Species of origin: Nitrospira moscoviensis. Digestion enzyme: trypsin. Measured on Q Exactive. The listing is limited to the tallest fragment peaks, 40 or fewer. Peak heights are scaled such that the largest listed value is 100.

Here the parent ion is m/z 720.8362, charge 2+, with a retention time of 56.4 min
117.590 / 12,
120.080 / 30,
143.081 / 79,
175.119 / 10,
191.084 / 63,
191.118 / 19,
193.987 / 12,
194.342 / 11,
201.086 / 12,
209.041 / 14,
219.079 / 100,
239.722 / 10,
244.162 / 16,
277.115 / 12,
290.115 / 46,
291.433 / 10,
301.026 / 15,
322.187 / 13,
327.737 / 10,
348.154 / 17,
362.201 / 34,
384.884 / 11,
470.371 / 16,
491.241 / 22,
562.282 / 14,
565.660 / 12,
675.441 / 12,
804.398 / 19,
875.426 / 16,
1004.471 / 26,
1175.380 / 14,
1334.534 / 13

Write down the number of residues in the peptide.
13 residues.

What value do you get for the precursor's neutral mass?
Taking the proton mass 1.00728 off the m/z and then multiplying by 2 gives 1439.658 Da.

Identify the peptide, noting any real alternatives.
SMAFEAIEAESQK
Estimated probability: 99%

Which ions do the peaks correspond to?
120.080 -> immonium F, 191.084 -> a2, 201.086 -> internal EA, 219.079 -> b2, 277.115 -> internal FE, 290.115 -> b3, 348.154 -> internal AFE, 362.201 -> y3, 491.241 -> y4, 562.282 -> y5, 804.398 -> y7, 875.426 -> y8, 1004.471 -> y9

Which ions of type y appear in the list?
y3, y4, y5, y7, y8 and y9.

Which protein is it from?
Translation initiation factor IF-2 (infB, A0A0K2GJQ7), residues 183 to 195.

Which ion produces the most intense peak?
m/z 219.079: b2, the first 2 residues (SM), charge 1+.

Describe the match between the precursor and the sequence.
Against the calculated m/z of 720.8374, the error is -1.7 ppm.